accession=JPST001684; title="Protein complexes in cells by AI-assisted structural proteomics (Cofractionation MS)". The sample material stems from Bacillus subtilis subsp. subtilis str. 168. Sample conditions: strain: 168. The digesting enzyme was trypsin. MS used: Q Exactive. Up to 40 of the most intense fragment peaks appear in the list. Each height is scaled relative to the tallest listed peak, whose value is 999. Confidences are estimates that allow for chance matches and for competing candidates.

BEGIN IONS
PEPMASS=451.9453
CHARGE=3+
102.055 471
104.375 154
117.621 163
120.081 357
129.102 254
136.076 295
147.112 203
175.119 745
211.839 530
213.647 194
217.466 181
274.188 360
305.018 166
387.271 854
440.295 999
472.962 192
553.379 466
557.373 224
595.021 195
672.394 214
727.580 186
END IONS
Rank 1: RVIAIEDGIIVR
Match confidence: confident
Chemical formula: C60H108N18O17
Explained intensity: 63%
Backbone bonds with an ion: 7 of 11
Protein: Cell division ATP-binding protein FtsE (ftsE, O34814)
Location: 206-217
Taxon: Bacillus subtilis
Precursor neutral mass: 1352.814 Da
Stretches of unproven order: R1-A4, G8-I9
Assignments: y(1) (175.119) | y(2) (274.188) | y(3) (387.271) | y(5) (557.373) | y(6) (672.394) | b(4) (440.295) | b(5) (553.379) | b(2)-NH3 2+ (120.081) | immonium E (102.055)